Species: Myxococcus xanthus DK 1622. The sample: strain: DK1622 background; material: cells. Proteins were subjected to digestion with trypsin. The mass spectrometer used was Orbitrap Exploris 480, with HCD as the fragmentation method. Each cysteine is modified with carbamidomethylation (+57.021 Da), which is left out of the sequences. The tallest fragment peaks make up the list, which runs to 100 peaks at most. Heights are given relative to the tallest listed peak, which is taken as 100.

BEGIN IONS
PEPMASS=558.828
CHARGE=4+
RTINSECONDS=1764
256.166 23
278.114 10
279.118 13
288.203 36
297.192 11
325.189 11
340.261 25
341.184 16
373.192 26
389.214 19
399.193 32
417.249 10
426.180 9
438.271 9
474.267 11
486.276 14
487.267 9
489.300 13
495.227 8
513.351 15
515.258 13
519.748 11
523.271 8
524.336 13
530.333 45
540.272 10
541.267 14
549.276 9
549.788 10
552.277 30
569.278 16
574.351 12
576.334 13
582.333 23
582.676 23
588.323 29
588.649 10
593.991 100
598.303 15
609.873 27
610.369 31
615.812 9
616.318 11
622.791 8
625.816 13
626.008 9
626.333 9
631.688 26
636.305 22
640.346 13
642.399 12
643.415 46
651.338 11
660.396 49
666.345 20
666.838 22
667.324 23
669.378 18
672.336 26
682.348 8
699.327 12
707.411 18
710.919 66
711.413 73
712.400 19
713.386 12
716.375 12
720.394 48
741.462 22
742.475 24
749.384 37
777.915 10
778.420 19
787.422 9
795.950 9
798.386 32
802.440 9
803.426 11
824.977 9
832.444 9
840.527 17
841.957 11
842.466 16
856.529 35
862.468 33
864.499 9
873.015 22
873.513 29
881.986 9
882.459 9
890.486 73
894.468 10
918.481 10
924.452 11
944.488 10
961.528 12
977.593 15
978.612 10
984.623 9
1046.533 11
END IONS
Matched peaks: y2 (288.203), y3 (417.249), y4 (530.333), y5 (643.415), y6 (742.475), y7 (856.529), y8 (984.623), y12(2+) (720.394), y13(2+) (777.915), y14(2+) (841.957), y15(2+) (890.486), y15(3+) (593.991), y16(3+) (631.688), y17(3+) (669.378), b3 (340.261), y15-NH3(2+) (881.986), internal PKD (341.184), internal PKDPN (552.277), y13(2+)+i (778.420), y14(2+)+i (842.466)
Best match: ILLLPKDPNDEKNVILEIR - confident
Modified residues: none; Bonds covered: 13 of 18; Protein match: Peptide chain release factor 1 (prfA, Q1D2Q9); Taxon: Myxococcus xanthus; Observed mass: 2231.283 Da
Looks chimeric with: GTHQAFGVVTNAQDFMHVLR, charge 4, m/z 557.78; its peaks: y4 (524.336), b7 (699.327), b8 (798.386), y6 (802.440)